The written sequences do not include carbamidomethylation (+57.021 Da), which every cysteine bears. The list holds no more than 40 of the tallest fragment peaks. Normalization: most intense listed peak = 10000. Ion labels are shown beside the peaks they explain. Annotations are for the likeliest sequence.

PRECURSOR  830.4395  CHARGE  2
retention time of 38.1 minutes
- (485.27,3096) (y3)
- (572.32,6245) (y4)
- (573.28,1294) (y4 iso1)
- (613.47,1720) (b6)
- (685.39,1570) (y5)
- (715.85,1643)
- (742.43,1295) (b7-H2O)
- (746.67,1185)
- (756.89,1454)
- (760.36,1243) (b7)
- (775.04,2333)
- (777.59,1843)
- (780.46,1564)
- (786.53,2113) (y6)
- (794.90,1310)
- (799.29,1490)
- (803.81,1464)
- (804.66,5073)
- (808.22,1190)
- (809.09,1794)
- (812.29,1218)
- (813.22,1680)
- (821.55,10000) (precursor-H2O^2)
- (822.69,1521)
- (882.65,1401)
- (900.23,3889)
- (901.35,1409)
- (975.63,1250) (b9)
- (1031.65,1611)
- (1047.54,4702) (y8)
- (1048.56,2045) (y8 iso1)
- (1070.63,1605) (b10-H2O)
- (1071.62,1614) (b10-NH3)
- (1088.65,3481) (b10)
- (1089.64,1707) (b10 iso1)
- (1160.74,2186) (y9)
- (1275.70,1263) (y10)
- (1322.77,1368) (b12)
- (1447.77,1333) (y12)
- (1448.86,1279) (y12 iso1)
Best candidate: VIATDIFNTLSFYR, almost certain, 99%
PTMs: none; Elemental formula: C78H118N18O22; Theoretical neutral mass: 1658.8668 Da; Error: -1.4 ppm; Cleavages seen: 10 of 13; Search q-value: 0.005; Species: Eubacterium limosum; Precursor neutral mass: 1658.864 Da; Order not fixed by the main ion series: V1-I2, A3-T4, Y13-R14

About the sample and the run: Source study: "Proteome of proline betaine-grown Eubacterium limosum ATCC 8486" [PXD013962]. Organism: Eubacterium limosum. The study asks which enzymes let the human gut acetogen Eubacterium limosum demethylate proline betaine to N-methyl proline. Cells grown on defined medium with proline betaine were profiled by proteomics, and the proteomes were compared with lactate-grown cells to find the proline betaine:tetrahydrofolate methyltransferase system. Sample conditions: strain: ATCC 8486; material: cells; medium: defined medium with 50 mM proline betaine; treatment: growth substrate proline betaine. Protein digestion was performed with trypsin. The instrument was Orbitrap Fusion. MS2 resolution: low (0.5 m/z tolerance).